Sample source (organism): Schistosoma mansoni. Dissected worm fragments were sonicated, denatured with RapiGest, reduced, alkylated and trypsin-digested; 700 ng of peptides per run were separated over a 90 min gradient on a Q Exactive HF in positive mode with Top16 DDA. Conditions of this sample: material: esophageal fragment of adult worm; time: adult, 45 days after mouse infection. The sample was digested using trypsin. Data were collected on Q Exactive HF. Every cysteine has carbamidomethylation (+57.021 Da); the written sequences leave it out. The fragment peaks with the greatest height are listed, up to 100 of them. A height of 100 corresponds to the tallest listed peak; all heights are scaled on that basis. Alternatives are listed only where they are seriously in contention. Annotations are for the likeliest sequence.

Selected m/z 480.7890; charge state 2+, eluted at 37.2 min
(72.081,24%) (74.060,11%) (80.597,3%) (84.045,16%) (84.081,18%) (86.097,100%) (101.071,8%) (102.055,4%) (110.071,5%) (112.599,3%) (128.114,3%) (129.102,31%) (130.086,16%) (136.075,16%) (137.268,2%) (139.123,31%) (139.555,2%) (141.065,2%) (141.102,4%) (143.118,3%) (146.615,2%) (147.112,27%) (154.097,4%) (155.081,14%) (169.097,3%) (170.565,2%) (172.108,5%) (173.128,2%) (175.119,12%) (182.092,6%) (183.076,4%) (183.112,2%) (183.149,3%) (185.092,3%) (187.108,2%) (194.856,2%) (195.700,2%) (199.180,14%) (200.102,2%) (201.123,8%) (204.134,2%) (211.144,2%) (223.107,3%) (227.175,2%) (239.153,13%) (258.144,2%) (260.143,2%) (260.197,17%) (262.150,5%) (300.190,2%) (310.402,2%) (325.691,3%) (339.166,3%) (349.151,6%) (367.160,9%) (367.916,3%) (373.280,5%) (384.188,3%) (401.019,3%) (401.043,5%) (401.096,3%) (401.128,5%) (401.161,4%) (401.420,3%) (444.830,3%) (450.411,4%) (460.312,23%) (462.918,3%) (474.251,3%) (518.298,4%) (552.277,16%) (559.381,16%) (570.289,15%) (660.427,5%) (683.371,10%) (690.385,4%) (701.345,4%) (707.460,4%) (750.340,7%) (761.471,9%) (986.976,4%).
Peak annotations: 147.112 (y1 +K), 260.197 (y2 +L), 373.280 (y3 +L), 460.312 (y4 +S), 559.381 (y5 +V), 660.427 (y6 +T), 761.471 (y7 +T), 200.102 (b2 +QA), 129.102 (y1-H2O), 130.086 (y1-NH3), 182.092 (b2-H2O), 183.076 (b2-NH3), 384.188 (b4-H2O), 570.289 (b6-H2O), 683.371 (b7-H2O), 101.071 (a1), 172.108 (a2), 169.097 (internal VS-H2O), 173.128 (internal TV-CO), 183.112 (internal TV-H2O), 187.108 (internal VS), 199.180 (internal LL-CO), 201.123 (internal TV), 227.175 (internal LL), 300.190 (internal VSL), 72.081 (immonium V), 74.060 (immonium T), 84.045 (immonium Q-NH3), 84.081 (immonium K-NH3), 86.097 (immonium L/I)
Best candidate: QATTVSLLK, 0.99
Formula: C42H77N11O14 | Bond coverage: 7 of 8 | Protein match: Spectrin beta chain (A0A3Q0KNV9) | Location: 780-788 | Neutral mass: 959.563 Da | Order not fixed by the main ion series: Q1-A2